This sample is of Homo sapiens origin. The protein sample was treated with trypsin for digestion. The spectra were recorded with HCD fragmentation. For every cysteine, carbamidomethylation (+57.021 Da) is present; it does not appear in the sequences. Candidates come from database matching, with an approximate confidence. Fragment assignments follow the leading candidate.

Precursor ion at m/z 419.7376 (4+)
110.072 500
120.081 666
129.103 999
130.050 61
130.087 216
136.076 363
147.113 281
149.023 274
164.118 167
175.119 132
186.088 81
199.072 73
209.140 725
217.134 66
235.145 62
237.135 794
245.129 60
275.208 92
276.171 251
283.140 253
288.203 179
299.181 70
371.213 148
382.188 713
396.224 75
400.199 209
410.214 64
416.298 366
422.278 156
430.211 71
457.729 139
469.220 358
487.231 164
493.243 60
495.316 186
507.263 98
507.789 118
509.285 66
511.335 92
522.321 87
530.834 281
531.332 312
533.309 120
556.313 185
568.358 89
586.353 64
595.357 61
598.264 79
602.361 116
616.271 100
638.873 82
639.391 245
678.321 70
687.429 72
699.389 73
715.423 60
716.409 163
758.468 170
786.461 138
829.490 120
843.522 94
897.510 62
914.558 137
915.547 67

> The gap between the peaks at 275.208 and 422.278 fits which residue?
The separation is 147.070, consistent with phenylalanine (F) at residue mass 147.068.

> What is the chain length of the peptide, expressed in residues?
It contains 14 residues.

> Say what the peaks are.
110.072: Imm-H, 120.081: Imm-F, 129.103: y1-H2O+, 130.087: y1-NH3+, 136.076: Imm-Y, 147.113: y1+, 209.140: a2+, 237.135: b2+, 275.208: y2+, 276.171: FK internal, 299.181: AAR internal, 382.188: b3-H2O+, 400.199: b3+, 422.278: y3+, 457.729: b8++, 469.220: b4-H2O+, 487.231: b4+, 495.316: y8++, 507.263: b9++, 522.321: y9-NH3++, 530.834: y9++, 531.332: y9++ isotope, 533.309: y4-NH3+, 586.353: y10-H2O++, 595.357: y10++, 598.264: b5-H2O+, 616.271: b5+, 638.873: y11++

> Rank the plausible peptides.
HVYSEAARVLQFKK 99%